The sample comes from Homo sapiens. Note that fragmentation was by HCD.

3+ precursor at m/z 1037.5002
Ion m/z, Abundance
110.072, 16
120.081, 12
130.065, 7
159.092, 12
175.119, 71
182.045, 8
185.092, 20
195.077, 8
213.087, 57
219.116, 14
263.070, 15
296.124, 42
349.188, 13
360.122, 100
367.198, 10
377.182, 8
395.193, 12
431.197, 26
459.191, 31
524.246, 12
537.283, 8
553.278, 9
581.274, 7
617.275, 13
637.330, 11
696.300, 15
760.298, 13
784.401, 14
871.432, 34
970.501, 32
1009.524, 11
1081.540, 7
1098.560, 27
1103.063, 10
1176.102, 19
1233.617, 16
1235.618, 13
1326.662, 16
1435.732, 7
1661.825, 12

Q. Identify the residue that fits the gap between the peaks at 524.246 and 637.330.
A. The spacing of 113.084 matches leucine or isoleucine (L/I), whose residue mass is 113.084.

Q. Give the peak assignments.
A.
175.119 y1
377.182 y3
524.246 y4
637.330 y5
784.401 y6
871.432 y7
970.501 y8
1098.560 y9
1235.618 y10
1435.732 y12
1661.825 y14
1009.524 y17^2
1176.102 y19^2
1233.617 y20^2
1326.662 y21^2
213.087 b2
360.122 b3
459.191 b4
760.298 b6
1081.540 y9-17
195.077 b2-18
296.124 b3-64
395.193 b4-64
581.274 b5-64
696.300 b6-64
185.092 a2
431.197 a4
263.070 internal DM[+15.9949]
110.072 immonium H
120.081 immonium F
159.092 immonium W

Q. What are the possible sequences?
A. PDM[+15.9949]VWDFWSLRPESLHQVSFLFSDR
Reliability: confident, 99%

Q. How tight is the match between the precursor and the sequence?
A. m/z calculated: 1037.4992. Resulting error: +1.0 ppm.

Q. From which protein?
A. Catalase (CAT, P04040), residues 179 to 203.

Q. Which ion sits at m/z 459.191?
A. The ion at m/z 459.191 is b4, corresponding to the first 4 residues (PDMV), charge 1+.

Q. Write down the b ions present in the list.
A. b2, b3, b4 and b6.